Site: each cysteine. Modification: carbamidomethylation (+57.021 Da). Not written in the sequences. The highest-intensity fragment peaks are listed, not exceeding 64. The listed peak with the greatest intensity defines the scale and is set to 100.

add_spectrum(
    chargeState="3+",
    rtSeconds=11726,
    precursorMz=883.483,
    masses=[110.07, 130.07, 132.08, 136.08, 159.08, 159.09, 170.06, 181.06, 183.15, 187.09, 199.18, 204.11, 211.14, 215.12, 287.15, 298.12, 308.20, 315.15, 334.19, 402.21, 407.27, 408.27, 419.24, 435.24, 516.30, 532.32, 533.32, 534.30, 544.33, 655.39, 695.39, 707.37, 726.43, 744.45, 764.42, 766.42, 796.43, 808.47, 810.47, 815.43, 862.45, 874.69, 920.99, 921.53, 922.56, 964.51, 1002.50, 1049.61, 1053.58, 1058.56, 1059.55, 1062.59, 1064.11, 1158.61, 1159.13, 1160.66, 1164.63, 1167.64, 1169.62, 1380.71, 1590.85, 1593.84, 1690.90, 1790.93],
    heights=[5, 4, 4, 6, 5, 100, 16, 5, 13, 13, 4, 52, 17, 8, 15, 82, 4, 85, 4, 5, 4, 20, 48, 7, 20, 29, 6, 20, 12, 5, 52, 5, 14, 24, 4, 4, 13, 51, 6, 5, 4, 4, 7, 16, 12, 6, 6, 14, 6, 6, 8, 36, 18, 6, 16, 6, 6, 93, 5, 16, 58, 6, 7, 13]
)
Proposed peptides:
#1 WQPIPVHTVPLSEDQLLYLPFR [near certain, 99%]
PTMs: none
Calculated mass: 2647.4162 Da
Backbone bonds with an ion: 11 of 21
Protein: Prostatic acid phosphatase (ACP3, P15309)
Species: Homo sapiens
Neutral mass: 2647.427 Da
Order taken from the database: W1-Q2, P3-I4, P5-V6, H7-V9, P10-L11, S12-E13, Q15-L16, P20-R22
Interpreted peaks:
- 159.09: W immonium
- 1167.64: y20^2
- 315.15: b2
- 298.12: b2-NH3
- 1590.85: y13
- 695.39: y5
- 808.47: y6
- 419.24: y3
- 1062.59: y18^2
- 532.32: y4
- 534.30: internal PVHTV
- 211.14: internal PI
- 1159.13: y20-NH3^2
- 1380.71: y11
- 287.15: a2
- 1049.61: y8
- 183.15: internal PI-CO
- 544.33: internal PIPVH
- 435.24: internal PVHT
- 920.99: b16^2
- 964.51: y16^2
- 136.08: Y immonium
- 1164.63: y9
- 1053.58: y18-H2O^2
- 1058.56: b9
- 110.07: H immonium
- 402.21: y3-NH3
- 308.20: internal PIP
- 334.19: internal PVH
- 407.27: internal PIPV

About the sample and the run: The sample was sourced from Homo sapiens. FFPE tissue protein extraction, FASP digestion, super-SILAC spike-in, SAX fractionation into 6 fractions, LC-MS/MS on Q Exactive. Conditions of this sample: material: FFPE prostate tissue; extract: whole cell protein extract; method: super-SILAC spike-in, SAX fractionation, Q Exactive. Which fragmentation method? HCD.